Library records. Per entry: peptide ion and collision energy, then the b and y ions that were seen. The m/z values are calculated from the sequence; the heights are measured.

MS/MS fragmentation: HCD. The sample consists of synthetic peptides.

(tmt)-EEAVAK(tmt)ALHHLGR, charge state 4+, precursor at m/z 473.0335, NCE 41
175.119 = 78 <y1>
232.140 = 24 <y2>
241.645 = 45 <y4^2+>
310.175 = 14 <y5^2+>
345.224 = 73 <y3>
359.213 = 22 <b1>
482.283 = 100 <y4>
488.255 = 37 <b2>
543.832 = 98 <b6^2+>
553.331 = 2 <b11^3+>
559.292 = 65 <b3>
572.338 = 2 <b12^3+>
579.350 = 90 <b7^2+>
580.864 = 4 <y8^2+>
616.383 = 10 <y9^2+>
619.342 = 35 <y5>
635.892 = 37 <b8^2+>
658.361 = 35 <b4>
701.436 = 4 <y11^2+>
704.422 = 4 <b9^2+>
729.398 = 16 <b5>
732.426 = 8 <y6>
765.957 = 6 <y12^2+>
803.464 = 8 <y7>
1086.656 = 6 <b6>
1157.693 = 2 <b7>

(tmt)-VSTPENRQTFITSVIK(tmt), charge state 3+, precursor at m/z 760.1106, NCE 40
329.239 = 20 <b1>
376.276 = 100 <y1>
416.271 = 13 <b2>
489.360 = 48 <y2>
507.283 = 5 <b7^2+>
517.318 = 21 <b3>
588.428 = 23 <y3>
621.836 = 3 <b9^2+>
633.387 = 3 <y9^2+>
675.460 = 13 <y4>
695.370 = 4 <b10^2+>
711.438 = 1 <y10^2+>
743.414 = 14 <b5>
751.912 = 5 <b11^2+>
768.459 = 10 <y11^2+>
776.508 = 20 <y5>
802.436 = 21 <b12^2+>
845.952 = 11 <b13^2+>
857.457 = 6 <b6>
881.507 = 10 <y13^2+>
889.592 = 11 <y6>
895.486 = 7 <b14^2+>
952.028 = 2 <b15^2+>
975.547 = 14 <y15^2+>
1036.660 = 5 <y7>
1137.708 = 2 <y8>
1265.767 = 3 <y9>
1603.864 = 2 <b12>

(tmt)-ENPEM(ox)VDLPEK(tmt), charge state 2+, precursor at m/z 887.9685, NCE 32
359.213 = 38 <b1>
376.276 = 37 <y1>
473.256 = 63 <b2>
505.318 = 4 <y2>
570.308 = 4 <b3>
602.371 = 100 <y3>
651.844 = 2 <y9^2+>
699.351 = 22 <b4>
708.866 = 1 <y10^2+>
715.455 = 85 <y4>
830.482 = 24 <y5>
846.386 = 7 <b5>
929.551 = 13 <y6>
945.455 = 5 <b6>
1060.482 = 27 <b7>
1076.586 = 3 <y7>
1173.566 = 12 <b8>
1302.681 = 8 <y9>
1399.661 = 3 <b10>
1416.724 = 2 <y10>

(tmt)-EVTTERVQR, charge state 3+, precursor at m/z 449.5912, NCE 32
175.119 = 81 <y1>
201.627 = 4 <y3^2+>
279.677 = 44 <y4^2+>
303.178 = 22 <y2>
359.213 = 59 <b1>
394.722 = 4 <y6^2+>
402.246 = 52 <y3>
445.246 = 11 <y7^2+>
458.281 = 100 <b2>
473.264 = 44 <b6^2+>
494.780 = 52 <y8^2+>
522.798 = 11 <b7^2+>
558.347 = 19 <y4>
559.329 = 59 <b3>
586.827 = 74 <b8^2+>
660.377 = 37 <b4>
789.419 = 33 <b5>

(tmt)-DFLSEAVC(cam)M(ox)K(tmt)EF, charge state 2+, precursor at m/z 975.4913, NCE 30
345.197 = 100 <b1>
492.266 = 70 <b2>
605.350 = 82 <b3>
652.387 = 27 <y3>
692.382 = 36 <b4>
799.422 = 8 <y4>
821.424 = 66 <b5>
828.430 = 32 <b10^2+>
892.461 = 71 <b6>
892.952 = 73 <b11^2+>
959.453 = 34 <y5>
991.530 = 60 <b7>
1058.521 = 12 <y6>
1129.558 = 19 <y7>
1151.560 = 16 <b8>
1258.601 = 8 <y8>
1345.633 = 22 <y9>
1458.717 = 6 <y10>
1605.785 = 9 <y11>

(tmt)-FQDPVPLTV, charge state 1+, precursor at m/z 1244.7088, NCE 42
219.134 = 7 <y2>
332.218 = 1 <y3>
377.239 = 64 <b1>
429.271 = 2 <y4>
505.297 = 38 <b2>
620.324 = 100 <b3>
717.377 = 13 <b4>
816.445 = 3 <b5>

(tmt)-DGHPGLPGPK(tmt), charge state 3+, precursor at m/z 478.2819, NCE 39
237.168 = 24 <y2^2+>
265.679 = 3 <y3^2+>
270.142 = 26 <b3^2+>
314.205 = 29 <y4^2+>
318.669 = 15 <b4^2+>
345.197 = 7 <b1>
347.180 = 100 <b5^2+>
376.276 = 16 <y1>
402.219 = 16 <b2>
403.722 = 7 <b6^2+>
473.328 = 35 <y2>
530.350 = 36 <y3>
539.278 = 64 <b3>
627.403 = 42 <y4>
693.352 = 6 <b5>
806.436 = 2 <b6>

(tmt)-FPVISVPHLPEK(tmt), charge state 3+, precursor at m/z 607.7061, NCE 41
301.689 = 5 <y3^2+>
376.276 = 34 <y1>
377.239 = 24 <b1>
474.291 = 3 <b2>
475.287 = 2 <y6^2+>
505.318 = 10 <y2>
553.832 = 3 <b8^2+>
573.360 = 28 <b3>
602.371 = 100 <y3>
686.444 = 18 <b4>
715.455 = 18 <y4>
773.476 = 40 <b5>
852.514 = 2 <y5>
872.544 = 26 <b6>
949.567 = 4 <y6>

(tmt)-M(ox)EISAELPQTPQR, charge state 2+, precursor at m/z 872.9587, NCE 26
175.119 = 23 <y1>
377.206 = 29 <b1>
400.230 = 33 <y3>
501.278 = 11 <y4>
506.248 = 39 <b2>
619.332 = 41 <b3>
620.338 = 10 <y11^2+>
629.337 = 5 <y5>
706.364 = 15 <b4>
726.389 = 100 <y6>
777.401 = 18 <b5>
839.473 = 78 <y7>
906.444 = 55 <b6>
968.516 = 20 <y8>
1019.528 = 64 <b7>
1039.553 = 26 <y9>
1126.585 = 64 <y10>
1239.669 = 37 <y11>
1244.639 = 12 <b9>
1345.687 = 18 <b10>
1368.712 = 33 <y12>
1570.798 = 5 <b12>

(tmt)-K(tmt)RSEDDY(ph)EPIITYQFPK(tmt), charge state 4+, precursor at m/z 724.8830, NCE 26
237.168 = 18 <y2^2+>
310.702 = 8 <y3^2+>
374.731 = 2 <y4^2+>
376.276 = 8 <y1>
456.263 = 2 <y5^2+>
473.328 = 100 <y2>
506.787 = 1 <y6^2+>
521.248 = 3 <b8^3+>
537.819 = 1 <b5^2+>
553.599 = 20 <b9^3+>
563.329 = 1 <y7^2+>
591.294 = 10 <b10^3+>
595.333 = 2 <b6^2+>
620.397 = 32 <y3>
628.988 = 7 <b11^3+>
662.671 = 12 <b12^3+>
716.847 = 1 <b7^2+>
717.025 = 2 <b13^3+>
748.456 = 15 <y4>
759.712 = 9 <b14^3+>
781.369 = 13 <b8^2+>
808.734 = 11 <b15^3+>
829.895 = 3 <b9^2+>
886.437 = 40 <b10^2+>
911.519 = 3 <y5>
942.979 = 30 <b11^2+>
993.503 = 12 <b12^2+>
1012.567 = 3 <y6>
1075.035 = 5 <b13^2+>
1139.064 = 9 <b14^2+>
1212.598 = 3 <b15^2+>

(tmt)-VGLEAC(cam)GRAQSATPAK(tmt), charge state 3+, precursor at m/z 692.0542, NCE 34
272.686 = 26 <y3^2+>
323.210 = 8 <y4^2+>
329.239 = 63 <b1>
358.729 = 2 <y5^2+>
376.276 = 45 <y1>
386.260 = 15 <b2>
447.313 = 9 <y2>
466.274 = 2 <y7^2+>
499.344 = 19 <b3>
536.792 = 29 <b8^2+>
544.366 = 100 <y3>
572.311 = 6 <b9^2+>
579.843 = 3 <y9^2+>
608.354 = 10 <y10^2+>
628.387 = 38 <b4>
636.340 = 11 <b10^2+>
645.413 = 18 <y4>
679.856 = 11 <b11^2+>
688.369 = 9 <y11^2+>
699.424 = 18 <b5>
715.375 = 15 <b12^2+>
723.888 = 50 <y12^2+>
765.898 = 24 <b13^2+>
788.409 = 19 <y13^2+>
803.482 = 13 <y6>
844.951 = 9 <y14^2+>
849.943 = 6 <b15^2+>
859.455 = 13 <b6>
873.462 = 63 <y15^2+>
916.476 = 2 <b7>
931.541 = 3 <y7>
1002.578 = 6 <y8>

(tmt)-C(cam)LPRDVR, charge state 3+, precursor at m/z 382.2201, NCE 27
175.119 = 7 <y1>
274.187 = 56 <y2>
321.688 = 1 <y5^2+>
378.230 = 1 <y6^2+>
378.723 = 5 <b4^2+>
389.214 = 3 <y3>
390.201 = 16 <b1>
436.237 = 100 <b5^2+>
485.771 = 3 <b6^2+>
503.285 = 6 <b2>

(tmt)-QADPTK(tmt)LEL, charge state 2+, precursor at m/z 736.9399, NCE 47
358.229 = 69 <b1>
429.266 = 28 <b2>
544.293 = 100 <b3>
550.329 = 3 <b6^2+>
641.346 = 3 <b4>
671.393 = 2 <b8^2+>
731.486 = 5 <y4>
742.393 = 5 <b5>
832.534 = 3 <y5>
929.587 = 12 <y6>
1115.651 = 1 <y8>

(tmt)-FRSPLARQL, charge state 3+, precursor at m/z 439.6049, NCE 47
132.102 = 35 <y1>
260.160 = 8 <y2>
267.173 = 100 <b2^2+>
310.690 = 33 <b3^2+>
377.239 = 57 <b1>
415.758 = 28 <b5^2+>
416.262 = 19 <y3>
451.276 = 17 <b6^2+>
487.299 = 60 <y4>
529.327 = 2 <b7^2+>
533.340 = 4 <b2>
600.383 = 20 <y5>
697.436 = 13 <y6>
717.424 = 3 <b4>
784.468 = 6 <y7>
830.509 = 4 <b5>
901.546 = 3 <b6>